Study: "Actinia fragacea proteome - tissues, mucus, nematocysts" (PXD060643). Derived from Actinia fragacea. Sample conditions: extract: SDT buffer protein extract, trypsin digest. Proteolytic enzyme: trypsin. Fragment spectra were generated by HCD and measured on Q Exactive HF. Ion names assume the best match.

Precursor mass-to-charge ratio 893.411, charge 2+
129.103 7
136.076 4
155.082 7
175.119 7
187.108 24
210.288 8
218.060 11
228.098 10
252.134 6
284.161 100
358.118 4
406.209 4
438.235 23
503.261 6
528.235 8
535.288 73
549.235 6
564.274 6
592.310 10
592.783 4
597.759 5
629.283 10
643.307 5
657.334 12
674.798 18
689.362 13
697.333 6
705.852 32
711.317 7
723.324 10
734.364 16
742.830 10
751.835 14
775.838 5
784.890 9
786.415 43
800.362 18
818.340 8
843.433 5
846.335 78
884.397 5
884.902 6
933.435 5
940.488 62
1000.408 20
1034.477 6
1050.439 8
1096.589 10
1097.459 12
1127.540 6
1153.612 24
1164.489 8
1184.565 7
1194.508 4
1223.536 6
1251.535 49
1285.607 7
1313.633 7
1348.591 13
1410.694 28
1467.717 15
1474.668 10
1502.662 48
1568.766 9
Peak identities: 187.108 = y(2) | 284.161 = y(3) | 438.235 = y(5) | 535.288 = y(6) | 592.310 = y(7) | 689.362 = y(8) | 786.415 = y(9) | 843.433 = y(10) | 940.488 = y(11) | 1096.589 = y(12) | 1153.612 = y(13) | 1313.633 = y(14) | 1410.694 = y(15) | 705.852 = y(15)^2 | 1467.717 = y(16) | 734.364 = y(16)^2 | 1568.766 = y(17) | 784.890 = y(17)^2 | 218.060 = b(2) | 846.335 = b(8) | 1000.408 = b(10) | 1097.459 = b(11) | 549.235 = b(11)^2 | 1194.508 = b(12) | 597.759 = b(12)^2 | 1251.535 = b(13) | 1348.591 = b(14) | 674.798 = b(14)^2 | 723.324 = b(15)^2 | 1502.662 = b(16) | 751.835 = b(16)^2 | 800.362 = b(17)^2 | 697.333 = y(15)-NH3^2 | 358.118 = b(4)-H2O | 742.830 = b(16)-H2O^2 | 818.340 = a(8) | 1223.536 = a(13) | 1474.668 = a(16) | 884.902 = precursor-NH3^2 | 155.082 = internal GP | 252.134 = internal PGP | 406.209 = internal PGPPG | 503.261 = internal PGPPGP
Proposed sequence: GC(cam)TGPC(cam)GRPGPPGPPGPPA
Chance of being right: 0.99
Close rivals: none in contention
Modifications: carbamidomethylation on C2 and carbamidomethylation on C6 | Molecular formula: C75H116N24O23S2 | Cleavages seen: 16 of 18 | Measured neutral mass: 1784.807 Da | Order not shown by the fragments: G1-C2, P18-A19